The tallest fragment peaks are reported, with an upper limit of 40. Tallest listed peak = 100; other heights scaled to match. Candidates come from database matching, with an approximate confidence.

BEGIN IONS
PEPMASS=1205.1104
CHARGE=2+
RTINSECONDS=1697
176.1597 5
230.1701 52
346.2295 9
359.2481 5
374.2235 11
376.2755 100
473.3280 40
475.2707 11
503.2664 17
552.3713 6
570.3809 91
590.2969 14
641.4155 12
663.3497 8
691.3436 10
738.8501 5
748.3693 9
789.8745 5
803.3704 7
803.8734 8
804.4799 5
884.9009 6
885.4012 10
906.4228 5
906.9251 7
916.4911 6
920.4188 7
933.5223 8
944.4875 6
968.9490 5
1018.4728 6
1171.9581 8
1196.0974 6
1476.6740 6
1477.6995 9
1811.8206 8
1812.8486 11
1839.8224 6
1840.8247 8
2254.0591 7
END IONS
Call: [TMT6plex]-GSESTGPVTC[Carbamidomethyl]RDEYAPPK[TMT6plex], 99%
PTMs: a TMT 6/10/11-plex tag on the N-terminus, carbamidomethylation on C10 and a TMT 6/10/11-plex tag on K18 | Calculated monoisotopic mass: 2408.2048 Da | Matched intensity: 86% | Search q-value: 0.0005 | Measured neutral mass: 2408.206 Da
Peak assignments: 230.1701 tag ion, 346.2295 a(2), 359.2481 y(1)-NH3, 374.2235 b(2), 376.2755 y(1), 473.3280 y(2), 475.2707 a(3), 503.2664 b(3), 552.3713 y(3)-H2O, 570.3809 y(3), 590.2969 b(4), 641.4155 y(4), 663.3497 a(5), 691.3436 b(5), 738.8501 b(12)(2+), 748.3693 b(6), 803.3704 b(13)(2+), 803.8734 b(13)(2+) isotope, 804.4799 y(5), 884.9009 b(14)(2+), 885.4012 b(14)(2+) isotope, 916.4911 y(6)-NH3, 920.4188 b(15)(2+), 933.5223 y(6), 944.4875 b(8), 968.9490 b(16)(2+), 1196.0974 p-H2O(2+), 1839.8224 b(15), 1840.8247 b(15) isotope

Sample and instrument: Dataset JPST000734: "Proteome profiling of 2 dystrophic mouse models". Species: Mus musculus. Sample conditions: strain: C57BL/6 background; material: tibialis anterior muscle; health: mixed: healthy and Duchenne muscular dystrophy models; multiplexed genotypes: wild type, mdx, mdx52 (3 mice each); fraction: IEF fraction 57. enzyme=trypsin. Data were collected with HCD fragmentation on Q Exactive.